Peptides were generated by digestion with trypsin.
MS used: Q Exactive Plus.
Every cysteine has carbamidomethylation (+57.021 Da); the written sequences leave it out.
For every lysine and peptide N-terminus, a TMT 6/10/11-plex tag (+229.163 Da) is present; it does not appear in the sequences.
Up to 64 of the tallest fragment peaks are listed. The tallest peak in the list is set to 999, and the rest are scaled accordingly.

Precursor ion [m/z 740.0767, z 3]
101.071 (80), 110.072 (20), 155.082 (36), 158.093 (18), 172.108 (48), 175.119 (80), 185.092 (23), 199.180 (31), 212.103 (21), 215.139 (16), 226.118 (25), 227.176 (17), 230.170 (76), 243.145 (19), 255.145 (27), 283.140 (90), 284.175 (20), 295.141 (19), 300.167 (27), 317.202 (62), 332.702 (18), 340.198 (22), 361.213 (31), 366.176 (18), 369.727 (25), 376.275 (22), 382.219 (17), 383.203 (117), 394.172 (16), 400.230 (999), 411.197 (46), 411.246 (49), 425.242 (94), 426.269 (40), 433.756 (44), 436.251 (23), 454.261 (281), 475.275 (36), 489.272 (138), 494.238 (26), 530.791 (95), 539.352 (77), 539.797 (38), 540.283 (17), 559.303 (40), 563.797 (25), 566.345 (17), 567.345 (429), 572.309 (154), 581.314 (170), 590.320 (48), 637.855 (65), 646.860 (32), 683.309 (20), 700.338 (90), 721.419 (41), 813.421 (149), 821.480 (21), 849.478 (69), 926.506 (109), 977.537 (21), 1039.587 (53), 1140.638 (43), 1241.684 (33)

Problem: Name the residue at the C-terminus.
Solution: It is arginine (R).

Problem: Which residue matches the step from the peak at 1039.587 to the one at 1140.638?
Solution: Gap of 101.051 observed, consistent with residue mass 101.048 for threonine (T).

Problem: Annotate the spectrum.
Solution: {"400.230": "y4", "567.345": "b3", "454.261": "b2", "581.314": "b9-H2O 2+", "813.421": "y8", "489.272": "b7 2+", "383.203": "y4-NH3", "926.506": "y9", "530.791": "b8-H2O 2+", "425.242": "b6 2+", "283.140": "internal PGQ", "700.338": "y7", "101.071": "imm(Q)", "175.119": "y1", "539.352": "a3", "230.170": "tag ion", "849.478": "b6", "637.855": "b10-H2O 2+", "317.202": "b1", "1039.587": "y10", "590.320": "b9 2+", "411.197": "internal PGQQ", "1140.638": "y11", "721.419": "b5", "426.269": "a2", "539.797": "b8 2+", "155.082": "internal PG", "1241.684": "y12", "646.860": "b10 2+", "361.213": "b5 2+", "199.180": "internal LI-CO", "226.118": "internal PGA", "436.251": "b2-H2O", "977.537": "b7", "821.480": "a6", "110.072": "imm(H)", "683.309": "y7-NH3", "284.175": "b3 2+", "332.702": "b4 2+", "158.093": "y1-NH3", "227.176": "internal LI", "382.219": "y4-H2O", "215.139": "internal TL"}

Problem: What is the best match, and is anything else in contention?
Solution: SHLPGQQTTLIIQGDPGAR
Probability: 99%
Runners-up: none